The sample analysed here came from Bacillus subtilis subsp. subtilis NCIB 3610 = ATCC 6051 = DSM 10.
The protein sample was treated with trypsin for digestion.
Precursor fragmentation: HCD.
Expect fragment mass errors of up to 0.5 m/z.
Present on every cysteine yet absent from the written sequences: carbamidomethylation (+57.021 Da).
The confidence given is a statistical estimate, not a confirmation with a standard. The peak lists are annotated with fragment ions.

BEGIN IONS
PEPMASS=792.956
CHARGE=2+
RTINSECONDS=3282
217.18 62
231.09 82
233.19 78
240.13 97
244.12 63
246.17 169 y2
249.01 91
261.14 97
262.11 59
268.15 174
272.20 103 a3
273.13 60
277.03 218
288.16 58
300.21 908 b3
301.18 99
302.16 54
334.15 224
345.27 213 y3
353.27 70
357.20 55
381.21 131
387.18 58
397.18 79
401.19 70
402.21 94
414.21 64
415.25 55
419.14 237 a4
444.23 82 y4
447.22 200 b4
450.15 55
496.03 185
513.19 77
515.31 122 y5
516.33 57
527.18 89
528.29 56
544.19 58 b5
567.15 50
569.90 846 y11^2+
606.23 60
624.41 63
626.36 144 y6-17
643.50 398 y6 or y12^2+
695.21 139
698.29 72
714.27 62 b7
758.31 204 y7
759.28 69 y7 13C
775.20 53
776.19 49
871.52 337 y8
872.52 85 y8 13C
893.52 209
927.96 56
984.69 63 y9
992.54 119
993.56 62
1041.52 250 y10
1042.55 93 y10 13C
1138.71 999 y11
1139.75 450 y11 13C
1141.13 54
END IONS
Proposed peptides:
1) LGEFPGILDQAVVVK: 99%
Modified residues: none; Molecular formula: C74H121N17O21; Explained intensity: 62%; Taxon: Bacillus subtilis